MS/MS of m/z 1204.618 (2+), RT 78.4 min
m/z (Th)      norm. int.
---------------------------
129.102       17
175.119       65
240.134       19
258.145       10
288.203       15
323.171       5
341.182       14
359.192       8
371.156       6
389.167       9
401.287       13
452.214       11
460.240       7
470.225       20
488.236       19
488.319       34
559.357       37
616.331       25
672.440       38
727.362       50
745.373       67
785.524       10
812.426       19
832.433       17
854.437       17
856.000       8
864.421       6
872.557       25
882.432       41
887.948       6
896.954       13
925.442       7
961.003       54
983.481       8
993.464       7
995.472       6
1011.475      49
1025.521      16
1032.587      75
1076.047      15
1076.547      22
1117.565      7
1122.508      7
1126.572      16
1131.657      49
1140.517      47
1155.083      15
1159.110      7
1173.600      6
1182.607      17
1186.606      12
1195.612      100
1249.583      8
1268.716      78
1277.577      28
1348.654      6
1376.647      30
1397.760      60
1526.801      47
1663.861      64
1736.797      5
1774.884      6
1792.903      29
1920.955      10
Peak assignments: a2+ = 129.102, y1+ = 175.119, b3-H2O+ = 240.134, b3+ = 258.145, y2+ = 288.203, b4-H2O+ = 341.182, b4+ = 359.192, internal GTTE = 389.167, y3+ = 401.287, a5+ = 460.240, b5-H2O+ = 470.225, b5+ = 488.236, y4+ = 488.319, y5+ = 559.357, b6+ = 616.331, y6+ = 672.440, b7-H2O+ = 727.362, b7+ = 745.373, y7+ = 785.524, y14++ = 832.433, a8+ = 854.437, b8-H2O+ = 864.421, y8+ = 872.557, b8+ = 882.432, y15-H2O++ = 887.948, y15++ = 896.954, b16++ = 925.442, y16++ = 961.003, a9+ = 983.481, b9-H2O+ = 993.464, b18-H2O++ = 995.472, b9+ = 1011.475, y17++ = 1025.521, y9+ = 1032.587, y18++ = 1076.047, y18++ iso1 = 1076.547, b20++ = 1117.565, b10-H2O+ = 1122.508, y19++ = 1126.572, y10+ = 1131.657, b10+ = 1140.517, y20++ = 1155.083, precursor-H2O++ = 1195.612, a11+ = 1249.583, y11+ = 1268.716, b11+ = 1277.577, a12+ = 1348.654, b12+ = 1376.647, y12+ = 1397.760, y13+ = 1526.801, y14+ = 1663.861, b15+ = 1736.797, y15-H2O+ = 1774.884, y15+ = 1792.903
Candidates:
1) VGTTEKEHEEHVC[Carbamidomethyl]SILASLLR, secure
Mods: carbamidomethylation on C13
Protein's organism: Homo sapiens
Measured neutral mass: 2407.221 Da
Order taken from the database: none

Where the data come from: The biological material was derived from Homo sapiens. Conditions of this sample: material: bladder tissue; method: LC-MS/MS, Q Exactive HF. For digestion, trypsin was used. MS/MS fragmentation: HCD.